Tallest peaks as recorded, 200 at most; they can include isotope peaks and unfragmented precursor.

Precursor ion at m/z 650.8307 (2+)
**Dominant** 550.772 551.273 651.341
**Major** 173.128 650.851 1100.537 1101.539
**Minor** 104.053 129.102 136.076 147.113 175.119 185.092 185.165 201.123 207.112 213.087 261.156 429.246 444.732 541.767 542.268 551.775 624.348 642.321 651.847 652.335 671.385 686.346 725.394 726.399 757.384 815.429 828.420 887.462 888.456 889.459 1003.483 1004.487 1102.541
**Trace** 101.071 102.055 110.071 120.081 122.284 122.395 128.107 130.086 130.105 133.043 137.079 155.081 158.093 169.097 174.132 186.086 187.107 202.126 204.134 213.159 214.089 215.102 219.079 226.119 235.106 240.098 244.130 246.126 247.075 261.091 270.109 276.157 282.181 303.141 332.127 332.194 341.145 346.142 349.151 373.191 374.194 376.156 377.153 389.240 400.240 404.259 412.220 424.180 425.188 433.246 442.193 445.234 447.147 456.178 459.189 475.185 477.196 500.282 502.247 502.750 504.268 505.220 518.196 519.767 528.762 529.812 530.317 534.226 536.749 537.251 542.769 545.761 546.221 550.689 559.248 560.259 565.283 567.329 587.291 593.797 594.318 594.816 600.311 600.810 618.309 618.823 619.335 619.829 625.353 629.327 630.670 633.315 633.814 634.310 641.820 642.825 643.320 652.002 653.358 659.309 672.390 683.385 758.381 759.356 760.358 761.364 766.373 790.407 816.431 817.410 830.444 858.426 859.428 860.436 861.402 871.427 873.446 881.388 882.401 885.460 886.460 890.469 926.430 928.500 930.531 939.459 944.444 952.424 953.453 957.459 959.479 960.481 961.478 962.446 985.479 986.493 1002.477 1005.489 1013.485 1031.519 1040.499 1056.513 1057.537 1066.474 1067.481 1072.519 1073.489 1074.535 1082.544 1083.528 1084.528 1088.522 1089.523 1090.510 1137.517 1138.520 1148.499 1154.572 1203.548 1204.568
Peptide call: TVPDYTGYTKR (99%)
Modified residues: none
Precursor mass error: +0.7 ppm
Intensity explained: 50%
Backbone bonds with an ion: 9 of 10
Protein match: Methylglyoxal synthase (mgsA, A0A414LG59)
Observed mass: 1299.647 Da
Order not shown by the fragments: T9-K10
Fragment matches:
  175.119 y1 +R
  404.259 y3 +TK
  567.329 y4 +Y
  624.348 y5 +G
  725.394 y6 +T
  888.456 y7 +Y
  444.732 y7^2
  1003.483 y8 +D
  502.247 y8^2
  1100.537 y9 +P
  550.772 y9^2
  600.311 y10^2 +V
  201.123 b2 +TV
  158.093 y1-NH3
  871.427 y7-NH3
  985.479 y8-H2O
  541.767 y9-H2O^2
  659.309 b6-H2O
  173.128 a2
  641.820 prec-H2O^2
  642.321 prec-NH3^2
  185.092 internal PD-CO
  213.087 internal PD
  477.196 internal PDYT
  136.076 imm(Y)
  137.079 imm(Y)+i
  174.132 a2+i
  202.126 b2+i
  214.089 internal PD+i
  445.234 y7^2+i
  502.750 y8^2+i
  542.268 y9-H2O^2+i
  542.769 y9-H2O^2+2i
  551.273 y9^2+i
  551.775 y9^2+2i
  600.810 y10^2+i
  625.353 y5+i
  642.825 prec-NH3^2+i
  726.399 y6+i
  889.459 y7+i
  890.469 y7+2i
  1004.487 y8+i
  1005.489 y8+2i
  1101.539 y9+i
  1102.541 y9+2i
Probable second peptide in the scan: VDMEAAGEAPANK (2+), giving y1 147.113, b2 215.102, y2 261.156, y3 332.194, b3 346.142, y4 429.246, b4 475.185, y5 500.282, b5 546.221, y6 629.327, y7 686.346, y8 757.384, y9 828.420, y10 957.459

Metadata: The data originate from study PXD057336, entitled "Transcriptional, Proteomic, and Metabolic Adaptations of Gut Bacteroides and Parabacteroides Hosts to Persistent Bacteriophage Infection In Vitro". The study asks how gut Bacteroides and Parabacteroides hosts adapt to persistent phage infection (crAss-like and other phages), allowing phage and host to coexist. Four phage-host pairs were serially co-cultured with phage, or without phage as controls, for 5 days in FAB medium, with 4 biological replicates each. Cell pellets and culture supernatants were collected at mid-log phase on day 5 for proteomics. Proteolysis was carried out with trypsin. Instrument and fragmentation method: Orbitrap Exploris 480, HCD.